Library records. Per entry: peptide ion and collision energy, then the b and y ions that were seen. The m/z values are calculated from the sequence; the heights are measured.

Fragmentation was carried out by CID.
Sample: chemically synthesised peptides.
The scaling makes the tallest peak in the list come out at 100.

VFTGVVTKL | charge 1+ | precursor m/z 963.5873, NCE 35
m=348.192 h=6 = b3
m=361.245 h=19 = y3
m=405.213 h=19 = b4
m=460.313 h=43 = y4
m=504.282 h=100 = b5
m=559.381 h=14 = y5
m=603.350 h=93 = b6
m=616.403 h=24 = y6
m=704.398 h=48 = b7
m=717.451 h=43 = y7
m=832.493 h=59 = b8
m=864.519 h=6 = y8

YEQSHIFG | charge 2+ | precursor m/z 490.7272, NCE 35
m=223.108 h=30 = y2
m=293.113 h=43 = b2
m=336.192 h=4 = y3
m=344.674 h=1 = y6++
m=379.677 h=10 = b6++
m=421.172 h=9 = b3
m=453.211 h=100 = b7++
m=473.251 h=20 = y4
m=560.283 h=19 = y5
m=645.263 h=13 = b5
m=688.341 h=69 = y6
m=758.347 h=69 = b6
m=817.384 h=7 = y7
m=905.415 h=1 = b7

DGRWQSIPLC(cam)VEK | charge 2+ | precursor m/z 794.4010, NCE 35
m=276.155 h=4 = y2
m=329.157 h=2 = b3
m=375.224 h=4 = y3
m=422.209 h=2 = b7++
m=470.735 h=4 = b8++
m=515.236 h=2 = b4
m=535.254 h=10 = y4
m=607.293 h=2 = b10++
m=643.295 h=5 = b5
m=648.339 h=4 = y5
m=656.827 h=2 = b11++
m=708.377 h=2 = y11++
m=721.348 h=3 = b12++
m=730.327 h=10 = b6
m=736.888 h=100 = y12++
m=745.391 h=83 = y6
m=843.411 h=90 = b7
m=858.475 h=4 = y7
m=940.464 h=1 = b8
m=945.507 h=6 = y8
m=1053.548 h=13 = b9
m=1073.566 h=1 = y9
m=1213.578 h=7 = b10
m=1259.645 h=3 = y10
m=1312.647 h=13 = b11
m=1441.689 h=11 = b12

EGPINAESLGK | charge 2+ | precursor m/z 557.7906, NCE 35
m=187.071 h=1 = b2
m=204.134 h=21 = y2
m=267.150 h=1 = y5++
m=284.124 h=1 = b3
m=317.218 h=8 = y3
m=397.208 h=3 = b4
m=404.250 h=31 = y4
m=464.759 h=67 = y9++
m=493.269 h=40 = y10++
m=511.251 h=2 = b5
m=533.293 h=32 = y5
m=582.288 h=1 = b6
m=604.330 h=100 = y6
m=711.331 h=2 = b7
m=718.373 h=95 = y7
m=831.457 h=3 = y8
m=911.447 h=2 = b9
m=928.510 h=3 = y9

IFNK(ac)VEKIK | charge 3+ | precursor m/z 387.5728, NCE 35
m=261.160 h=7 = b2
m=308.705 h=2 = y5++
m=450.779 h=62 = y7++
m=517.334 h=4 = y4
m=524.313 h=100 = y8++
m=545.308 h=3 = b4
m=616.403 h=2 = y5

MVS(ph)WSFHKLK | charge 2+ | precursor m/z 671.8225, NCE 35
m=231.116 h=12 = b2
m=260.197 h=25 = y2
m=380.229 h=4 = y6++
m=388.292 h=17 = y3
m=398.115 h=19 = b3
m=473.269 h=20 = y7++
m=478.180 h=5 = b7++
m=525.351 h=15 = y4
m=542.228 h=10 = b8++
m=556.768 h=100 = y8++
m=584.194 h=7 = b4
m=598.770 h=9 = b9++
m=606.302 h=9 = y9++
m=759.451 h=32 = y6
m=818.294 h=4 = b6
m=945.531 h=49 = y7
m=955.353 h=11 = b7
m=1083.448 h=15 = b8
m=1112.529 h=19 = y8
m=1196.532 h=11 = b9

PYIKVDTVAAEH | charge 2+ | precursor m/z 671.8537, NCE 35
m=261.123 h=43 = b2
m=285.119 h=10 = y2
m=314.158 h=2 = y6++
m=356.156 h=12 = y3
m=358.703 h=1 = b6++
m=374.207 h=28 = b3
m=409.226 h=3 = b7++
m=421.206 h=2 = y8++
m=427.194 h=27 = y4
m=458.761 h=1 = b8++
m=485.254 h=10 = y9++
m=494.279 h=3 = b9++
m=502.302 h=23 = b4
m=526.262 h=11 = y5
m=529.798 h=5 = b10++
m=541.796 h=35 = y10++
m=594.319 h=5 = b11++
m=601.371 h=26 = b5
m=623.327 h=21 = y11++
m=627.310 h=41 = y6
m=716.398 h=20 = b6
m=742.337 h=61 = y7
m=817.445 h=6 = b7
m=841.405 h=100 = y8
m=916.514 h=24 = b8
m=969.500 h=75 = y9
m=987.551 h=20 = b9
m=1058.588 h=22 = b10
m=1082.584 h=34 = y10
m=1187.631 h=69 = b11
m=1245.647 h=2 = y11

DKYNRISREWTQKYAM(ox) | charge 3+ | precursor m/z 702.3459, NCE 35
m=237.090 h=6 = y2
m=400.154 h=6 = y3
m=517.281 h=6 = b8++
m=528.249 h=4 = y4
m=581.802 h=11 = b9++
m=614.793 h=15 = y9++
m=656.307 h=2 = y5
m=658.309 h=26 = y10++
m=674.841 h=21 = b10++
m=677.337 h=2 = b5
m=725.365 h=4 = b11++
m=757.355 h=4 = y6
m=789.395 h=28 = b12++
m=790.421 h=4 = b6
m=849.923 h=4 = y13++
m=853.442 h=100 = b13++
m=877.453 h=9 = b7
m=931.454 h=6 = y14++
m=934.974 h=40 = b14++
m=943.434 h=4 = y7
m=970.492 h=77 = b15++
m=1072.477 h=2 = y8

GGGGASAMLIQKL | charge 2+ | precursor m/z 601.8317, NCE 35
m=229.093 h=3 = b4
m=260.197 h=41 = y2
m=300.130 h=16 = b5
m=387.162 h=6 = b6
m=388.255 h=44 = y3
m=408.754 h=1 = y7++
m=452.270 h=2 = y8++
m=458.199 h=15 = b7
m=487.789 h=8 = y9++
m=501.340 h=49 = y4
m=516.299 h=3 = y10++
m=536.284 h=72 = b12++
m=544.810 h=10 = y11++
m=573.321 h=32 = y12++
m=589.240 h=21 = b8
m=614.424 h=27 = y5
m=702.324 h=44 = b9
m=745.464 h=34 = y6
m=815.408 h=79 = b10
m=816.501 h=47 = y7
m=903.533 h=34 = y8
m=943.467 h=100 = b11
m=974.570 h=2 = y9
m=1031.592 h=1 = y10
m=1071.562 h=8 = b12

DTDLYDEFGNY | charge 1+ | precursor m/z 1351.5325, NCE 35
m=445.193 h=2 = b4
m=500.214 h=4 = y4
m=608.256 h=13 = b5
m=629.257 h=7 = y5
m=723.283 h=7 = b6
m=744.284 h=16 = y6
m=852.326 h=40 = b7
m=907.347 h=16 = y7
m=999.394 h=100 = b8
m=1020.431 h=12 = y8
m=1056.416 h=34 = b9
m=1135.458 h=18 = y9
m=1170.459 h=63 = b10
m=1236.505 h=1 = y10

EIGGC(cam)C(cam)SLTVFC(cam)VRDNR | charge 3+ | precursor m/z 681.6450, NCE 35
m=243.134 h=3 = b2
m=280.649 h=2 = y4++
m=289.162 h=9 = y2
m=357.177 h=2 = b4
m=404.189 h=2 = y3
m=410.198 h=11 = y6++
m=483.732 h=35 = y7++
m=517.208 h=1 = b5
m=533.267 h=16 = y8++
m=583.790 h=26 = y9++
m=640.332 h=19 = y10++
m=659.358 h=5 = y5
m=764.270 h=100 = b7
m=843.879 h=25 = y13++
m=872.390 h=10 = y14++
m=877.887 h=10 = b15++
m=900.901 h=80 = y15++
m=934.908 h=7 = b16++
m=978.402 h=1 = b9

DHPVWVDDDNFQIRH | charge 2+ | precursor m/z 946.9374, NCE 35
m=312.178 h=2 = y2
m=350.146 h=1 = b3
m=425.262 h=2 = y3
m=449.214 h=5 = b4
m=482.712 h=2 = b8++
m=553.320 h=3 = y4
m=597.247 h=3 = b10++
m=635.294 h=5 = b5
m=700.389 h=2 = y5
m=722.834 h=9 = y11++
m=734.362 h=9 = b6
m=814.432 h=15 = y6
m=820.894 h=100 = y13++
m=849.389 h=8 = b7
m=869.403 h=20 = b14++
m=889.424 h=56 = y14++
m=929.459 h=15 = y7
m=964.416 h=4 = b8
m=1044.486 h=14 = y8
m=1079.443 h=7 = b9
m=1159.513 h=17 = y9
m=1193.486 h=1 = b10
m=1258.581 h=15 = y10
m=1340.554 h=2 = b11
m=1444.660 h=15 = y11
m=1468.613 h=2 = b12
m=1543.729 h=4 = y12
m=1581.697 h=3 = b13
m=1640.782 h=9 = y13

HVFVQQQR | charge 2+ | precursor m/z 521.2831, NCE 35
m=237.135 h=28 = b2
m=280.151 h=1 = y4++
m=303.178 h=1 = y2
m=384.203 h=4 = b3
m=431.236 h=3 = y3
m=434.227 h=2 = b7++
m=452.754 h=3 = y7++
m=483.271 h=5 = b4
m=559.295 h=9 = y4
m=611.330 h=2 = b5
m=658.363 h=14 = y5
m=739.389 h=1 = b6
m=805.432 h=100 = y6
m=867.447 h=1 = b7
m=904.500 h=12 = y7

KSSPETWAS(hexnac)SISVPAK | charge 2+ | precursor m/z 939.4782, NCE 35
m=315.203 h=71 = y3
m=400.219 h=2 = b4
m=414.271 h=4 = y4
m=444.217 h=100 = b8++
m=496.269 h=1 = y8++
m=501.303 h=5 = y5
m=529.262 h=5 = b5
m=531.787 h=6 = y9++
m=589.272 h=2 = b9++
m=614.387 h=4 = y6
m=630.309 h=4 = b6
m=675.351 h=5 = y11++
m=701.419 h=6 = y7
m=739.872 h=8 = y12++
m=782.380 h=1 = b13++
m=788.399 h=15 = y13++
m=816.389 h=8 = b7
m=830.907 h=5 = b14++
m=831.915 h=4 = y14++
m=866.425 h=3 = b15++
m=875.431 h=4 = y15++
m=887.426 h=10 = b8
m=991.531 h=5 = y8
m=1062.568 h=6 = y9
m=1177.537 h=4 = b9
m=1248.647 h=5 = y10
m=1349.695 h=7 = y11
m=1563.754 h=24 = b13
m=1575.790 h=6 = y13
m=1662.822 h=4 = y14
m=1731.844 h=2 = b15
m=1749.854 h=6 = y15